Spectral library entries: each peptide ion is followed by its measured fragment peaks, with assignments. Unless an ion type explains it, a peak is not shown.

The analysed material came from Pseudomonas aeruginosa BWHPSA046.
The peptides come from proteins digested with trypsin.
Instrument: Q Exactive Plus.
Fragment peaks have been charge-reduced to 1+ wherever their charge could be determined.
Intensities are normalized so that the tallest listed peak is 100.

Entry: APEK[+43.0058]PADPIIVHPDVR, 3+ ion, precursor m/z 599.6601
141.102 (20%)[a2] 169.097 (22%)[b2] 175.119 (53%)[y1] 274.187 (100%)[y2] 284.123 (35%)[internal PAD] 298.139 (16%)[b3] 312.166 (11%)[y5 2+] 452.215 (9%)[b4-NH3] 469.239 (18%)[b4] 486.266 (57%)[y4]
623.324 (57%)[y5] 681.322 (11%)[internal PEK[+43.0058]PAD] 722.396 (72%)[y6] 752.357 (29%)[b7] 835.481 (46%)[y7] 962.490 (15%)[b9] 1045.616 (30%)[y9] 1328.732 (51%)[y12]
Certainty: 0.85

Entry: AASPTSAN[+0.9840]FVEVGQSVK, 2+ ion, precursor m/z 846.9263
143.082 (12%)[b2] 171.112 (8%)[internal PT-CO] 185.092 (13%)[internal SP] 199.108 (24%)[internal PT] 286.139 (11%)[internal SPT] 333.216 (11%)[y3] 472.204 (13%)[internal PTSAN[+0.9840]] 518.295 (29%)[y5] 617.361 (7%)[y6] 746.405 (28%)[y7]
775.893 (7%)[y15 2+] 992.539 (24%)[y9] 1089.550 (8%)[y10-H2O] 1107.564 (100%)[y10] 1178.605 (37%)[y11] 1265.638 (33%)[y12] 1463.733 (70%)[y14]
Certainty: 0.99

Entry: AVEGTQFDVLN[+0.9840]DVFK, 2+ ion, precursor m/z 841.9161
120.081 (15%)[immonium F] 129.102 (11%)[y1-H2O] 130.087 (5%)[y1-NH3] 143.118 (75%)[a2] 147.113 (18%)[y1] 159.077 (5%)[internal GT] 169.060 (5%)[internal EG-H2O] 171.113 (66%)[b2] 187.072 (7%)[internal EG] 212.104 (7%)[internal TQ-H2O]
229.119 (6%)[internal VE] 230.114 (11%)[internal TQ] 269.125 (7%)[internal GTQ-H2O] 287.137 (10%)[internal GTQ] 294.181 (24%)[y2] 300.156 (13%)[b3] 330.131 (5%)[internal N[+0.9840]DV] 357.179 (5%)[b4] 393.250 (21%)[y3] 416.180 (7%)[internal EGTQ]
430.231 (5%)[a5] 440.214 (8%)[b5-H2O] 458.227 (5%)[b5] 508.276 (42%)[y4] 568.272 (10%)[b6-H2O] 586.286 (6%)[b6] 604.305 (11%)[y10-H2O 2+] 623.303 (94%)[y5] 683.339 (5%)[y12-H2O 2+] 736.387 (77%)[y6]
835.462 (37%)[y7] 950.482 (76%)[y8] 1097.550 (100%)[y9] 1208.585 (24%)[y10-NH3] 1225.614 (23%)[y10] 1326.661 (14%)[y11] 1383.678 (43%)[y12] 1494.715 (12%)[y13-H2O] 1512.715 (20%)[y13]
Certainty: 0.99